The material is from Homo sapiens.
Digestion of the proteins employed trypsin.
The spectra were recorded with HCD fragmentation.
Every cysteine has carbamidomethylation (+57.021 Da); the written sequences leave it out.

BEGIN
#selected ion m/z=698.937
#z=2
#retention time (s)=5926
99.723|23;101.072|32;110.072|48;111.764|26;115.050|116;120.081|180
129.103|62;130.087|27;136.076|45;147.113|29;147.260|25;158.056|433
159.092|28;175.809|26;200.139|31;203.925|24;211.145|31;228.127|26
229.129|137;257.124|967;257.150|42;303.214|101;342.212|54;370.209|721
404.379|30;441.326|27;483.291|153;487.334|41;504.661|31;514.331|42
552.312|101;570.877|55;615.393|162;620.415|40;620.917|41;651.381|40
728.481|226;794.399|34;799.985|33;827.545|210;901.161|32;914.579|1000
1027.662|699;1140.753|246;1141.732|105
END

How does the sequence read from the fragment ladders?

With m/z 698.937 and charge 2+, the precursor has a neutral mass of 1395.859 Da.

Reading the y ions from the C-terminus, with water plus a proton (19.018) as the start:
y1 147.113: +128.095 = K
y2 303.214: +156.101 = R
y4 487.334: +184.120 = a gap that may be A + L/I (this step gives no order)
y5 615.393: +128.059 = Q
y6 728.481: +113.088 = L/I
y7 827.545: +99.064 = V
y8 914.579: +87.034 = S
y9 1027.662: +113.083 = L/I
y10 1140.753: +113.091 = L/I
From the last y ion up to MH+: 256.11 = maybe Q + Q

b series (read from the N-terminus; start 1.007, a proton):
b1 158.056: +157.049 = N with the terminal +43.01
b2 257.124: +99.068 = V
b3 370.209: +113.085 = L/I
b4 483.291: +113.082 = L/I

Combined: (carb)-NVLLSVLQ[gap 184.120]RK. These steps give only the mass of each gap. Leu and Ile weigh the same, so both are written L.

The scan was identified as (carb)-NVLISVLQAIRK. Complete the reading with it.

AI accounts for the 184.120 gap (calc. 184.121).
Its calculated mass is 1395.856 Da, and the precursor gives 1395.859.

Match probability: 99%
Explained peaks: y8 = 914.58 | b2 = 257.12 | b3 = 370.21 | y9 = 1027.66 | b1 = 158.06 | y10 = 1140.75 | y6 = 728.48 | y7 = 827.55 | y5 = 615.39 | b4 = 483.29 | a2 = 229.13 | y2 = 303.21 | b5-H2O = 552.31 | y1-H2O = 129.10 | y10²⁺ = 570.88 | a3 = 342.21 | y9²⁺ = 514.33 | y11²⁺ 13C = 620.92 | y4 = 487.33 | y11²⁺ = 620.42 | b6-H2O = 651.38 | immonium Q = 101.07 | y1 = 147.11 | y1-NH3 = 130.09